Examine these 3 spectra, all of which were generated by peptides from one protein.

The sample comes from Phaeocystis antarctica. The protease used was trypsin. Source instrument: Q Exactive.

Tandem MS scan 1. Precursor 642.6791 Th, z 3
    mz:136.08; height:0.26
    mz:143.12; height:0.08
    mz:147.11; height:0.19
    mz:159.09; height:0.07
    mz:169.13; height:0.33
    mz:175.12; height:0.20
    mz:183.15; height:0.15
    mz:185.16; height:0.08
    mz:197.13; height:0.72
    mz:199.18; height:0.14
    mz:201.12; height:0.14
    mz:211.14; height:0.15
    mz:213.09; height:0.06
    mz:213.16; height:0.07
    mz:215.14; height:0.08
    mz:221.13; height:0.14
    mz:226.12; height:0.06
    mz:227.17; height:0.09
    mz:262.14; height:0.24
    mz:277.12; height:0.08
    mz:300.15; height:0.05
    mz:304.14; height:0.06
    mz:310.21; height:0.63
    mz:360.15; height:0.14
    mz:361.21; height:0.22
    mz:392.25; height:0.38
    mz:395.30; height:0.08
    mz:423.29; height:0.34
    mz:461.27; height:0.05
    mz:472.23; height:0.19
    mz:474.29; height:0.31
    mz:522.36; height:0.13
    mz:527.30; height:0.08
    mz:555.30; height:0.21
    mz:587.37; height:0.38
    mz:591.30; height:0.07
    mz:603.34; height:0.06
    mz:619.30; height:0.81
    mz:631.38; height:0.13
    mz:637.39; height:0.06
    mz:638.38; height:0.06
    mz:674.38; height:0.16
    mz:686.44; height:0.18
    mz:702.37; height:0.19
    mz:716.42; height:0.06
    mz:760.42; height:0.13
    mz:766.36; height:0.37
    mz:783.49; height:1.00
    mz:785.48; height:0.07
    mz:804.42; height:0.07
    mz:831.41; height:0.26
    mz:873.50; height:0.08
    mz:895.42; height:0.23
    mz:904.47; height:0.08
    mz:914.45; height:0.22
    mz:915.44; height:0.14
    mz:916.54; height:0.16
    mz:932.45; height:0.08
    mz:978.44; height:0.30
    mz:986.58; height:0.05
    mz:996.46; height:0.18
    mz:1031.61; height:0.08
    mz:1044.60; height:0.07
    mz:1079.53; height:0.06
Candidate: RM(ox)PAFFETFPVILVDK
Probability: 99%
Runners-up: none in contention
Matched peaks: {"147.11": "y1", "169.13": "PV-CO internal", "185.16": "VI-CO internal", "197.13": "PV internal", "199.18": "IL-CO internal", "213.16": "VI internal", "227.17": "IL internal", "262.14": "y2", "277.12": "FE internal", "304.14": "b2", "310.21": "PVI internal", "361.21": "y3", "392.25": "y7 2+", "423.29": "PVIL internal", "472.23": "b4", "474.29": "y4", "522.36": "PVILV internal", "555.30": "b5-CH4SO", "587.37": "y5", "591.30": "a5", "619.30": "b5", "637.39": "PVILVD internal", "686.44": "y6", "702.37": "b6-CH4SO", "766.36": "b6", "783.49": "y7", "831.41": "b7-CH4SO", "895.42": "b7", "932.45": "b8-CH4SO", "978.44": "b8-H2O", "996.46": "b8", "1031.61": "y9", "1079.53": "b9-CH4SO"}

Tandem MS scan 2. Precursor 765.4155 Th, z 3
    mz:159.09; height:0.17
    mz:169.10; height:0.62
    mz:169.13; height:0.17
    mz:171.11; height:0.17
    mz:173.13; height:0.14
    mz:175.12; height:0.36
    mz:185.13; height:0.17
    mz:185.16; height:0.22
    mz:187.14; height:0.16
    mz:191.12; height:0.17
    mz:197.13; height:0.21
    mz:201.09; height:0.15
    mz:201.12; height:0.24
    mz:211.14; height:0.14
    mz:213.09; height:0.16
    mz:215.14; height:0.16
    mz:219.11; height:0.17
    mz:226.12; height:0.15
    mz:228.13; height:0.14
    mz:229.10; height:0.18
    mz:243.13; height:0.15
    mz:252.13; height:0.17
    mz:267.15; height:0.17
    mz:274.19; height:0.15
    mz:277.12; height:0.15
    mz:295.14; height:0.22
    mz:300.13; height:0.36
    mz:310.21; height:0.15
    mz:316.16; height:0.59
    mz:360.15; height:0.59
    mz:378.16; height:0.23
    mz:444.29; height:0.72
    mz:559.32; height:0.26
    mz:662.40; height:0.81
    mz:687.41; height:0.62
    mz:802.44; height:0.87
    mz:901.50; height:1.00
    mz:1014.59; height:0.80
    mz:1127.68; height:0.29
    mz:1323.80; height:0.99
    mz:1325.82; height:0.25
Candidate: MPAFFETFPVILVDKDGIVR
Probability: 99%
Runners-up: none in contention
Matched peaks: {"169.10": "PA internal", "169.13": "PV-CO internal", "171.11": "GI internal", "175.12": "y1", "191.12": "AF-CO internal", "197.13": "PV internal", "219.11": "AF internal", "229.10": "b2", "267.15": "FF-CO internal", "274.19": "y2", "277.12": "FE internal", "295.14": "FF internal", "300.13": "b3", "310.21": "PVI internal", "316.16": "PAF internal", "360.15": "FET-H2O internal", "378.16": "FET internal", "444.29": "y4", "559.32": "y5", "662.40": "y12 2+", "687.41": "y6", "802.44": "y7", "901.50": "y8", "1014.59": "y9", "1127.68": "y10", "1323.80": "y12"}

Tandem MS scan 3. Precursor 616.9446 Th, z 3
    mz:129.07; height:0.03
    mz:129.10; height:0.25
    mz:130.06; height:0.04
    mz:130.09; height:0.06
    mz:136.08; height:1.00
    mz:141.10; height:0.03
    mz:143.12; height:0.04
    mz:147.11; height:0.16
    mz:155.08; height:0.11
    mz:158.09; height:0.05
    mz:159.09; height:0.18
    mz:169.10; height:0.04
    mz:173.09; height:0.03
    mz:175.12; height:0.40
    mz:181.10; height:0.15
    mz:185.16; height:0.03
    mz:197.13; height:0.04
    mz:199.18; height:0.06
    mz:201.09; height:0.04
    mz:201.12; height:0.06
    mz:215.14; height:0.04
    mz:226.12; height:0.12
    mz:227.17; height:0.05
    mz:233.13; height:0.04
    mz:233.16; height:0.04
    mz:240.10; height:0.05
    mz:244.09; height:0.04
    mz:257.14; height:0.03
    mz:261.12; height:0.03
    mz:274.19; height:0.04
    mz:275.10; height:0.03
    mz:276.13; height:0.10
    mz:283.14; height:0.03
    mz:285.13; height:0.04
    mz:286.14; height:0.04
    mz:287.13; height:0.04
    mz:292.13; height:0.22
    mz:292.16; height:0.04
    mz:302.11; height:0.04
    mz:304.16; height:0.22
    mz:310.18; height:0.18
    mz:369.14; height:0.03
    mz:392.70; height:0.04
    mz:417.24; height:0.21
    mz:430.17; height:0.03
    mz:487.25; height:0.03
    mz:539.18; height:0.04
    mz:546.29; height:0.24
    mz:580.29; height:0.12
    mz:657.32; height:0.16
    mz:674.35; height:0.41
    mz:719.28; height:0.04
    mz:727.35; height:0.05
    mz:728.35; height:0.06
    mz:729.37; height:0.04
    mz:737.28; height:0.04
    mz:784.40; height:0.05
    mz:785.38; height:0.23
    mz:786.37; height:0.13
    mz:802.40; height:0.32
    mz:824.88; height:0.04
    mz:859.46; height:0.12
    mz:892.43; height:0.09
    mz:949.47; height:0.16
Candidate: YQWDSGYFQQEIER
Probability: 99%
Runners-up: none in contention
Matched peaks: {"136.08": "imm. Y", "158.09": "y1-NH3", "159.09": "imm. W", "175.12": "y1", "275.10": "b2-NH3", "276.13": "FQ internal", "287.13": "y2-NH3", "292.13": "b2", "302.11": "WD internal", "304.16": "y2", "392.70": "y6-H2O 2+", "417.24": "y3", "430.17": "QWD internal", "546.29": "y4", "657.32": "y5-NH3", "674.35": "y5", "737.28": "b6", "785.38": "y6-NH3", "802.40": "y6", "949.47": "y7"}

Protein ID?
Photosystem II CP47 reaction center protein (psbB, G9FIA1).

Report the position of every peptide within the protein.
YQWDSGYFQQEIER (273-286), RMPAFFETFPVILVDK (358-373), MPAFFETFPVILVDKDGIVR (359-378).

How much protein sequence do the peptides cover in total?
35 of the 509 residues, or 7%.